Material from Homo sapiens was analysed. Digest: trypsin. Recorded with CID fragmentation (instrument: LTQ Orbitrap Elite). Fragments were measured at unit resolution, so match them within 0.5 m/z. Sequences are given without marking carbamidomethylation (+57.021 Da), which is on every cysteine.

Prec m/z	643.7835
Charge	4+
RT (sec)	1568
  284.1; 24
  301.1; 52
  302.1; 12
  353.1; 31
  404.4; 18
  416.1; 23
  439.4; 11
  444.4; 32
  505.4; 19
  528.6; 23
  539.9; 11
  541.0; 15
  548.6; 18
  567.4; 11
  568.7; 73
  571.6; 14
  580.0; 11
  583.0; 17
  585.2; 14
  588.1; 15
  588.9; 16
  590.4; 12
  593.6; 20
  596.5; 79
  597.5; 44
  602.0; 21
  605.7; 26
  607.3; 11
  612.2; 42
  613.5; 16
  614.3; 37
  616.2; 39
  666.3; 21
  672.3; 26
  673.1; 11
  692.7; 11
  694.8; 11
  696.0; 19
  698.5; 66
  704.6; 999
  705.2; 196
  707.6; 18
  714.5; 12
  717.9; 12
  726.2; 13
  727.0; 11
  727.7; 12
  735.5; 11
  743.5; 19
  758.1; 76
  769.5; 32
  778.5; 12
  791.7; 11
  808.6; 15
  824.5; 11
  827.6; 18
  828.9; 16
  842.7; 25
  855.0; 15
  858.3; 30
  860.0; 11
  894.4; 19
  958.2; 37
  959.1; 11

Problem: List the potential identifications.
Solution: EGDCPVQSGKTWQDCEYKDAAK
Probability correct: 0.99
Competing matches: none close

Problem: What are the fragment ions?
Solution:
614.3,y10^2
958.2,y16^2
704.6,y18^3 +PV
284.1,b3-H2O

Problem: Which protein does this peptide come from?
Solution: Kininogen-1 (KNG1, P01042), residues 80 to 101.

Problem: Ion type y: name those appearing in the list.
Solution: y10, y16 and y18.

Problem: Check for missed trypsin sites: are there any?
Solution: 2 missed, following K10 and K18.

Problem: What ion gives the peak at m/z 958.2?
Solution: The peak at m/z 958.2 belongs to y16^2, i.e. the last 16 residues (QSGKTWQDCEYKDAAK), charge 2+.